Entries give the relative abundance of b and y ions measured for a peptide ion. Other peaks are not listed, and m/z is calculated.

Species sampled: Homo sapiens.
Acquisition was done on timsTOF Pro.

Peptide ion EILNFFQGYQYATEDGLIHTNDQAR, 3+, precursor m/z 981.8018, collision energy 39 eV
243.134 25 b2
374.215 25 y3
470.261 27 b4
617.329 47 b5
704.332 30 y6
764.398 12 b6
841.391 20 y7
892.456 26 b7
949.478 41 b8
954.475 4 y8
997.964 100 y17++
1026.474 39 y18++
1090.504 38 y19++
1164.038 38 y20++
1237.572 32 y21++

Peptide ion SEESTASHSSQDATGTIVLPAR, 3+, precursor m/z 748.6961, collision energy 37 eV
217.082 45 b2
343.209 33 y3
346.124 56 b3
456.293 53 y4
464.285 92 y9++
555.361 100 y5
605.241 47 b6
623.745 37 b12++
668.445 43 y6
692.273 61 b7
709.787 36 b14++
738.298 70 b15++
769.493 58 y7
788.822 52 b16++
820.424 45 y16++
826.515 32 y8
829.332 27 b8
855.942 68 y17++
916.364 20 b9
927.562 14 y9
949.982 34 y19++
998.599 50 y10
1014.503 50 y20++
1246.482 25 b12
1317.519 32 b13

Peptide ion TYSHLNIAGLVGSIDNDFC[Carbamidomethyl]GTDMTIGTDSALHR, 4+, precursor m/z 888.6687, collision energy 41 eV
265.118 61 b2
349.683 68 y6++
425.262 34 y3
479.243 32 b9++
485.259 61 y9++
489.209 18 b4
535.783 53 y10++
535.785 57 b10++
583.331 25 y5
585.319 33 b11++
602.293 13 b5
613.830 26 b12++
698.358 33 y6
716.336 42 b6
737.851 32 y14++
799.406 39 y7
817.867 22 y15++
829.420 38 b7
856.427 57 y8
891.401 29 y16++
900.457 34 b8
948.914 30 y17++
957.479 100 b9
959.471 14 b18++
969.511 17 y9
1005.936 89 y18++
1063.449 24 y19++
1070.559 14 y10
1070.563 28 b10
1119.991 35 y20++
1163.507 34 y21++
1169.631 6 b11
1192.018 26 y22++
1226.653 20 b12
1241.552 33 y23++
1241.554 27 b23++
1313.685 14 b13
1316.626 24 y12
1326.605 19 y25++
1475.687 18 y28++

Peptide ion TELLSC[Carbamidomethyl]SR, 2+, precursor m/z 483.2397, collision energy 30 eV
262.151 59 y2
344.182 79 b3
509.214 50 y4
622.298 100 y5
735.382 84 y6
864.424 47 y7

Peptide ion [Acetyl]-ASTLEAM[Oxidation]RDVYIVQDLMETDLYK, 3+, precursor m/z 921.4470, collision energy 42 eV
310.176 16 y2
423.260 25 y3
538.287 33 y4
544.261 20 b5
615.298 45 b6
628.297 29 y10++
639.335 37 y5
648.300 22 b11++
677.832 25 y11++
734.374 24 y12++
768.377 47 y6
815.905 53 y13++
818.406 5 b14++
899.418 100 y7
922.953 45 y15++
1012.502 59 y8
1127.529 74 y9
1170.540 18 b20++
1255.588 83 y10
1354.656 59 y11
1467.740 29 y12

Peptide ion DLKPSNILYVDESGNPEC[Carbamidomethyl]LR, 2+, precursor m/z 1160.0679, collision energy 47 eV
577.276 86 y4
655.341 78 b6
674.329 48 y5
768.425 100 b7
845.393 79 y7
932.425 75 y8
1143.641 61 b10
1176.495 42 y10
1438.627 31 y12
1551.711 46 y13

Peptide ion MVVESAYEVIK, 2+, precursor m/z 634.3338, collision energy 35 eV
231.116 20 b2
260.197 8 y2
330.185 6 b3
359.265 17 y3
459.227 7 b4
488.308 23 y4
546.259 10 b5
617.296 5 b6
651.371 17 y5
722.408 28 y6
780.360 2 b7
809.440 93 y7
909.402 1 b8
938.483 95 y8
1037.551 100 y9
1136.620 9 y10

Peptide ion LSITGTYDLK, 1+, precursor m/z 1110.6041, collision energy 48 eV
260.197 93 y2
538.287 52 y4
639.335 22 y5
696.356 86 y6
797.404 82 y7
851.415 91 b8
910.488 100 y8

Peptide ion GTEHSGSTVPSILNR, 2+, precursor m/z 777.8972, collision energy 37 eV
425.178 61 b4
656.263 100 b7
699.415 91 y6
757.311 83 b8
798.483 96 y7
856.380 62 b9
986.563 61 y9
1043.584 39 y10
1130.616 91 y11

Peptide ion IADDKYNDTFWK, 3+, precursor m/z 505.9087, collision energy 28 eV
333.192 17 y2
415.182 23 b4
480.261 28 y3
551.272 32 y8++
581.308 58 y4
592.267 13 b10++
608.785 26 y9++
666.299 47 y10++
685.307 23 b11++
696.335 43 y5
701.817 100 y11++
810.378 79 y6
935.411 11 b8
973.441 30 y7
1036.458 12 b9
1101.536 11 y8

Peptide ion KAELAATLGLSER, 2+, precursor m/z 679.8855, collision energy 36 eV
391.194 50 y3
504.278 100 y4
513.303 46 b5
561.299 56 y5
674.383 43 y6
685.388 49 b7
775.431 50 y7
798.472 31 b8
846.468 54 y8
917.505 68 y9
968.578 49 b10
1030.589 27 y10
1159.632 36 y11
1230.669 28 y12

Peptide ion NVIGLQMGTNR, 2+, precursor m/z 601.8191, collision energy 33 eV
214.119 5 b2
289.162 2 y2
327.203 9 b3
384.224 8 b4
390.210 7 y3
447.231 19 y4
497.308 5 b5
578.271 40 y5
625.367 2 b6
706.330 36 y6
756.407 7 b7
813.429 2 b8
819.414 28 y7
876.436 100 y8
989.520 69 y9
1088.588 3 y10

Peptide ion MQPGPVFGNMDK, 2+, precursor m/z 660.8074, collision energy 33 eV
564.245 59 y5
711.313 57 y6
810.381 33 y7
907.434 59 y8
964.456 44 y9
1061.508 100 y10
1174.502 9 b11

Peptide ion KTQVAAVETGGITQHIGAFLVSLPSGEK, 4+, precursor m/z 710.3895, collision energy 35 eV
230.150 48 b2
333.177 49 y3
358.208 41 b3
420.209 26 y4
457.277 18 b4
464.759 38 b9++
517.262 44 y5
528.314 37 b5
599.351 52 b6
630.346 52 y6
698.420 31 b7
717.378 100 y7
727.904 44 y14++
761.405 33 b15++
816.446 27 y8
817.947 39 b16++
827.462 42 b8
842.457 80 y16++
846.457 54 b17++
881.976 36 b18++
927.510 27 y18++
928.510 27 b9
929.530 91 y9
955.510 36 b19++
956.020 29 y19++
985.531 15 b10
1006.544 82 y20++
1012.052 61 b20++
1042.553 28 b11
1071.066 27 y21++
1076.599 24 y10
1105.102 15 b22++
1120.600 32 y22++
1204.657 56 y12
1384.743 27 b14